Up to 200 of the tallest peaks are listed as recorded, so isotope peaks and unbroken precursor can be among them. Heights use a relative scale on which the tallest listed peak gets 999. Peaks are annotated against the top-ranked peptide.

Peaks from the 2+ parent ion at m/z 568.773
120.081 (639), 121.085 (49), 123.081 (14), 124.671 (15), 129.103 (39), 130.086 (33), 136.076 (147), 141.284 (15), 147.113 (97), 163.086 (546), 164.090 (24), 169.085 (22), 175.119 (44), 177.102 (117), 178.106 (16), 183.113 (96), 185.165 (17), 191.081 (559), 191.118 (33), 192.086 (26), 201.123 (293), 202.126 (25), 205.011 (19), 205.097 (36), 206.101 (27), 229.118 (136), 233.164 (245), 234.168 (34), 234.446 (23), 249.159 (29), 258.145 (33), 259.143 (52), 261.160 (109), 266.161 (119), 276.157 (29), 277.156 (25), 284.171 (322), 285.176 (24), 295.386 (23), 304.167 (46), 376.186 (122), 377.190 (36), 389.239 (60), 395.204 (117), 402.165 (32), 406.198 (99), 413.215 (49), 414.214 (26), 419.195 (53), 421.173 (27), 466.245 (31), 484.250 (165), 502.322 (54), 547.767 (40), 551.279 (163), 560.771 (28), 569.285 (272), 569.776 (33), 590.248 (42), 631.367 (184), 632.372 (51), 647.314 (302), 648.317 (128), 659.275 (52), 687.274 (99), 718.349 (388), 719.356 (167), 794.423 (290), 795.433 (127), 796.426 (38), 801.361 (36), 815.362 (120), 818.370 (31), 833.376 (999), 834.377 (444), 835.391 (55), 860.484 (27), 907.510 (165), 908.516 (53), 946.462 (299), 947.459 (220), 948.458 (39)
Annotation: 833.376 y7, 120.081 Imm-F, 191.081 b1, 163.086 a1, 834.377 y7 iso1, 718.349 y6, 284.171 y2, 647.314 y5, 946.462 y8, 201.123 int(LD-CO), 947.459 y8 iso1, 719.356 y6 iso1, 484.250 y4, 136.076 Imm-Y, 229.118 int(LD), 648.317 y5 iso1, 815.362 y7-H2O, 266.161 y2-H2O, 395.204 y3-H2O, 147.113 y1, 419.195 b3, 121.085 Imm-F iso1, 413.215 y3, 304.167 b2, 948.458 y8 iso2, 129.103 y1-H2O, 130.086 y1-NH3, 466.245 y4-H2O, 421.173 int(DAYA), 192.086 b1 iso1, 202.126 int(LD-CO) iso1, 285.176 y2 iso1, 164.090 a1 iso1
Candidate: [+43.0058]-FLDAYAEHK
Reliability: 0.99
Competing matches: none
Mods: carbamylation on the N-terminus | Formula: C52H73N13O16 | Protein match: Lysosomal acid glucosylceramidase (GBA1, P04062) | Residues: 255-263 | Species: Homo sapiens | Order not fixed by the main ion series: none

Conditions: This sample is of Homo sapiens origin. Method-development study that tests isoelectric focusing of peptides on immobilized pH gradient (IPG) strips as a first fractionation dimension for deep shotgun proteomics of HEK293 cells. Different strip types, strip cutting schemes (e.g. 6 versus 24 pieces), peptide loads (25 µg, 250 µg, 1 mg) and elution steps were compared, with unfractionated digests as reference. Sample details: run type: fraction series; strain: HEK293; material: cells; fraction: 06. The proteins underwent trypsin digestion. Fragment ions were generated by HCD.